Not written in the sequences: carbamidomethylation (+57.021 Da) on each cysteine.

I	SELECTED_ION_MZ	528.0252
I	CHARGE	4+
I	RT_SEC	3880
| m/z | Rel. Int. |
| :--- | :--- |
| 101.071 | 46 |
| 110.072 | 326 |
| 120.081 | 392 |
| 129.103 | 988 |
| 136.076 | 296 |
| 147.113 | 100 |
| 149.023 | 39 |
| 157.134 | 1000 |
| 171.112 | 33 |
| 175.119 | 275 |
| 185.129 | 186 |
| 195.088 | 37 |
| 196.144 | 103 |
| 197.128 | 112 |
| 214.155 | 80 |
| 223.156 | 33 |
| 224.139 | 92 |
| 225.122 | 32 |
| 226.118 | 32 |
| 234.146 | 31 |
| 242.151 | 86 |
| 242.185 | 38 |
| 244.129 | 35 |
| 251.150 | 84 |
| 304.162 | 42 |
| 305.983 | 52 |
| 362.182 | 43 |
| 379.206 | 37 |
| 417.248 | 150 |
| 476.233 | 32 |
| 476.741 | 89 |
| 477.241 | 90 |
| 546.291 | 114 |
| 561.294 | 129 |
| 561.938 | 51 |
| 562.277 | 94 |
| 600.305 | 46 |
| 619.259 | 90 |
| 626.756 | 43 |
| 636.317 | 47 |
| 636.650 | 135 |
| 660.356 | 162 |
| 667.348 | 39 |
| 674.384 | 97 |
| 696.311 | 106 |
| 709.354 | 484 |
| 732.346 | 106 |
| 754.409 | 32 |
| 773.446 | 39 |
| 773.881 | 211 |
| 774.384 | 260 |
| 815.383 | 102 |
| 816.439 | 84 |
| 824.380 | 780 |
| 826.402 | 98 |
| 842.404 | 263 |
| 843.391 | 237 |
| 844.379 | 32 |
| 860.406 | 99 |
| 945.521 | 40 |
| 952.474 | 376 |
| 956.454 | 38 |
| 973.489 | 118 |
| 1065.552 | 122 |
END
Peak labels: 101.071 = imm(Q), 110.072 = imm(H), 120.081 = imm(F), 136.076 = imm(Y), 157.134 = a2, 175.119 = y1, 185.129 = b2, 195.088 = internal-HG, 214.155 = internal-LQ-28, 223.156 = internal-LH-28, 242.151 = internal-LQ, 242.185 = internal-IK, 244.129 = internal-KD, 251.150 = internal-LH, 304.162 = y2, 379.206 = internal-QLH, 417.248 = y3, 476.741 = y7^2, 477.241 = y7^2 M+1, 546.291 = y4, 561.938 = y14^3, 562.277 = y14^3 M+1, 709.354 = y5, 773.881 = y13^2, 774.384 = y13^2 M+1, 824.380 = y6, 842.404 = y14^2, 952.474 = y7, 1065.552 = y8
Ranking:
- ALQLHGGYGFIKDYEIER (firm, 99%)
Mods: none; Calculated monoisotopic mass: 2108.0691 Da; Precursor error: +1.2 ppm; Matched intensity: 63%; Cleavages seen: 11 of 17; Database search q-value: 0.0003; Taxon: Clostridioides difficile; Precursor neutral mass: 2108.072 Da; Order not shown by the fragments: A1-L2, Q3-L4, G6-F10

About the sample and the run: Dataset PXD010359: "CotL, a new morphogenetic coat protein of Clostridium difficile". In terms of species, the sample is from Clostridioides difficile 630. Recorded for this sample: strain: 630; material: spores; extract: total spore proteins, urea 8 M. The digest was prepared with trypsin. The fragmentation method was HCD, and the measurements were made on Q Exactive HF.